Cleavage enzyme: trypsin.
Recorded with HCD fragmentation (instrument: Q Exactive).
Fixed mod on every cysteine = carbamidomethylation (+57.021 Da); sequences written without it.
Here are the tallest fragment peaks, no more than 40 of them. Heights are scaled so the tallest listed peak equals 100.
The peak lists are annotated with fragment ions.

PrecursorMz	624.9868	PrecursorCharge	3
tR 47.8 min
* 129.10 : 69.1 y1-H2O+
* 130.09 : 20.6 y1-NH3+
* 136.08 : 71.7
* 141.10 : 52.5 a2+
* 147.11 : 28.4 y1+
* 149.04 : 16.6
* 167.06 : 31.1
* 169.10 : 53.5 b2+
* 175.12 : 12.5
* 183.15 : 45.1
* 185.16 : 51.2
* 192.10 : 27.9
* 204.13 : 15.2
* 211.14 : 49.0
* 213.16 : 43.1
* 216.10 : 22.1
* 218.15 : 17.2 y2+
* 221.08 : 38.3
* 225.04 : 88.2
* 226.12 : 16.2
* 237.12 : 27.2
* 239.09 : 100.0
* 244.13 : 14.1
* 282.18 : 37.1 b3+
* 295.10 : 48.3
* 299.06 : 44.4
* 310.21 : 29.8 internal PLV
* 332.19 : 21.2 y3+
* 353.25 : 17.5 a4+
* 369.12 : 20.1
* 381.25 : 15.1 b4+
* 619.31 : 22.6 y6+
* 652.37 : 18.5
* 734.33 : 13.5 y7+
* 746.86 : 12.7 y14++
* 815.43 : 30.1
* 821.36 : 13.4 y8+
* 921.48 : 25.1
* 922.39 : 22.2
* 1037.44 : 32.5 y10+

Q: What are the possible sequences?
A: APLVLVDKDTSDATDNAK
Est. probability: 99%
Next best: n/a

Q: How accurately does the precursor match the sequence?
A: A theoretical m/z of 624.9898 puts the error at -4.8 ppm.

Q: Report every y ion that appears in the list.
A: y1, y2, y3, y6, y7, y8, y10 and y14.

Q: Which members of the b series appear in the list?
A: b2, b3 and b4.